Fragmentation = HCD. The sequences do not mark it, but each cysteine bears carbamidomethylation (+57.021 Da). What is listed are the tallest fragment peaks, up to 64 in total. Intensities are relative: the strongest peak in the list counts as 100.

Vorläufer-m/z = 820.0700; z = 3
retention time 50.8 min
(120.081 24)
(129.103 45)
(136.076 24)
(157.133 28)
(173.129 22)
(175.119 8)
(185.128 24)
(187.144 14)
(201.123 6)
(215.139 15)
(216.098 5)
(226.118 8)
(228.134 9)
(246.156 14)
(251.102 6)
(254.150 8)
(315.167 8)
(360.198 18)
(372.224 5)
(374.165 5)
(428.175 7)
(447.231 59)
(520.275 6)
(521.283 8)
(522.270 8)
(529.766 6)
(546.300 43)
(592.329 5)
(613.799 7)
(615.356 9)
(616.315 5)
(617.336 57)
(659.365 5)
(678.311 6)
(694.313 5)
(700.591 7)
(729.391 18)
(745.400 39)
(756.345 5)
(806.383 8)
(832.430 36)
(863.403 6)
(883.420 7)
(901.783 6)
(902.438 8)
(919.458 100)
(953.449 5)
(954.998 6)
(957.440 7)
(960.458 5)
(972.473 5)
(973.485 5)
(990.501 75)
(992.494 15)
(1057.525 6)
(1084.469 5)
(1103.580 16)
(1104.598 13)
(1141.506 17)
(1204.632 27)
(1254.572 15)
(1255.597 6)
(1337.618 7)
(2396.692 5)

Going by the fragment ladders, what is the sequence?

For the precursor at m/z 820.0700 in charge state 3+, the neutral mass is 2457.188 Da.

From a start of water plus a proton (19.018), the y ions read from the C-terminal end:
y1 175.119: +156.101 = R
y2 246.156: +71.037 = A
y3 360.198: +114.042 = N
y4 447.231: +87.033 = S
y5 546.300: +99.069 = V
y6 617.336: +71.036 = A
y7 745.400: +128.064 = Q
y8 832.430: +87.030 = S
y9 919.458: +87.028 = S
y10 990.501: +71.043 = A
y11 1103.580: +113.079 = L/I
y12 1204.632: +101.052 = T
MH+ minus the last y ion: 1253.56 = unidentified residues

b series, read from the N-terminus, beginning at a proton (1.007):
b 520.275: +519.268 = unidentified residues
b 806.383: +286.108 = unidentified residues
b 953.449: +147.066 = F
b 1141.506: +188.057 = a gap that could be G + M
b 1254.572: +113.066 = L/I

Together the steps give [519.268][286.108]F[188.057]LTLASSQAVSNAR, with each open stretch written as its mass. L = Leu or Ile.

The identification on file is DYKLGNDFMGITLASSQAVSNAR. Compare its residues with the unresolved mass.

DYKL accounts for the 519.268 gap (calc. 519.269).
GND accounts for the 286.108 gap (calc. 286.091).
MG accounts for the 188.057 gap (calc. 188.062).
The whole peptide comes to 2457.196 Da, against 2457.188 measured.

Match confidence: probable
Ion assignments: 120.081 [imm(F)] | 136.076 [imm(Y)] | 157.133 [int(LA-CO)] | 175.119 [y_1] | 185.128 [int(LA)] | 187.144 [int(IT-CO)] | 215.139 [int(IT)] | 216.098 [int(SQ)] | 246.156 [y_2] | 251.102 [a_2] | 360.198 [y_3] | 374.165 [int(ASSQ)] | 447.231 [y_4] | 520.275 [b_4] | 546.300 [y_5] | 617.336 [y_6] | 659.365 [y_13²⁺] | 678.311 [b_12²⁺] | 745.400 [y_7] | 806.383 [b_7] | 832.430 [y_8] | 902.438 [y_9-NH3] | 919.458 [y_9] | 953.449 [b_8] | 972.473 [y_10-H2O] | 973.485 [y_10-NH3] | 990.501 [y_10] | 1084.469 [b_9] | 1103.580 [y_11] | 1141.506 [b_10] | 1204.632 [y_12] | 1254.572 [b_11] | 1337.618 [b_12-H2O]